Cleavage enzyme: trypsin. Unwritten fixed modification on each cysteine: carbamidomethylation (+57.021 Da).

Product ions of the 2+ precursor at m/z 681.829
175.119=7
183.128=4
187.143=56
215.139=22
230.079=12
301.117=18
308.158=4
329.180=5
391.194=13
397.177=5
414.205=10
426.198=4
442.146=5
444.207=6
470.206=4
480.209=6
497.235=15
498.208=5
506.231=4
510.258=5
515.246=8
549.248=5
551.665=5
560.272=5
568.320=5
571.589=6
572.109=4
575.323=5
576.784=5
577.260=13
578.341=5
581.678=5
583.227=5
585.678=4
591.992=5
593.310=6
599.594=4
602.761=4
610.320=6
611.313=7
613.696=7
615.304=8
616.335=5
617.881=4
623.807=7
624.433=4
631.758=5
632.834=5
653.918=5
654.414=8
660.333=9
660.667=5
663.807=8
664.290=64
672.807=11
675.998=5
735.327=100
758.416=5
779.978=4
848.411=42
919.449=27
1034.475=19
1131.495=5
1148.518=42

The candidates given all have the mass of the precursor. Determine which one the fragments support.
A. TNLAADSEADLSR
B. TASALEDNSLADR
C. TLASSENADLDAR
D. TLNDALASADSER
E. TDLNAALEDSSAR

TLNDALASADSER, choice D.

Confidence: 0.99
Fragment ions:
* 175.12 = y1
* 391.19 = y3
* 577.26 = y5
* 664.29 = y6
* 735.33 = y7
* 848.41 = y8
* 919.45 = y9
* 1034.48 = y10
* 1148.52 = y11
* 215.14 = b2
* 329.18 = b3
* 444.21 = b4
* 515.25 = b5
* 1131.50 = y11-NH3
* 426.20 = b4-H2O
* 497.24 = b5-H2O
* 610.32 = b6-H2O
* 187.14 = a2
* 230.08 = int. ND